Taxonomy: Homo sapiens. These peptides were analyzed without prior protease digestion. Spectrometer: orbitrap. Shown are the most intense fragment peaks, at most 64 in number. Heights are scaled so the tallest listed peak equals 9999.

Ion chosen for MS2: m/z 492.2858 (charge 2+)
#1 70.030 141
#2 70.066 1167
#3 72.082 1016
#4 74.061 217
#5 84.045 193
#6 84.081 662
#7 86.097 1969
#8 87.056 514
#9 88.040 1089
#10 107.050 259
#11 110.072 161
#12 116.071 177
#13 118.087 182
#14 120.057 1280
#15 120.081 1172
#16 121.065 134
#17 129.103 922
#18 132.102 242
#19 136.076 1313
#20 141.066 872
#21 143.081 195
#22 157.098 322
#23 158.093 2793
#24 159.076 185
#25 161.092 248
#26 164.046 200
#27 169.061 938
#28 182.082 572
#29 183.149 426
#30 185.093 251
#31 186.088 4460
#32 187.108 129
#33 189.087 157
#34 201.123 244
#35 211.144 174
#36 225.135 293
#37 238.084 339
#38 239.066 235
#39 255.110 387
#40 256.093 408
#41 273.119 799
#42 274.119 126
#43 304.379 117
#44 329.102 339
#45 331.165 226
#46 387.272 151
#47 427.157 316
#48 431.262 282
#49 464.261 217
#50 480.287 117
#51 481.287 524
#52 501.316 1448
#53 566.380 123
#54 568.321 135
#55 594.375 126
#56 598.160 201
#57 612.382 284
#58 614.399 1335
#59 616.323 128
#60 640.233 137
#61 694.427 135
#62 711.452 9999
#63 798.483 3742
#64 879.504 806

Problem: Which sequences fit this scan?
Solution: {"NASPINRIV": 0.99}

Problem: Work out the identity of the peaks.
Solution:
118.087 y1
387.272 y3
501.316 y4
614.399 y5
711.452 y6
798.483 y7
186.088 b2
273.119 b3
694.427 y6-NH3
169.061 b2-NH3
255.110 b3-H2O
256.093 b3-NH3
87.056 a1
158.093 a2
141.066 int. AS-H2O
157.098 int. SP-CO
159.076 int. AS
183.149 int. PI-CO
185.093 int. SP
211.144 int. PI
481.287 int. PINR
594.375 int. PINRI
70.066 imm. P
72.082 imm. V
86.097 imm. L/I

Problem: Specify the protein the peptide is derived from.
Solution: SAFB-like transcription modulator (SLTM, Q9NWH9), residues 1000 to 1008.

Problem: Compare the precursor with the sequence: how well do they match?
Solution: Calculation gives m/z 492.2853, hence an error of +1.1 ppm.

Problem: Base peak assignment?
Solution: m/z 711.452 represents y6, namely the last 6 residues (PINRIV), charge 1+.

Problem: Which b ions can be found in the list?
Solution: b2 and b3.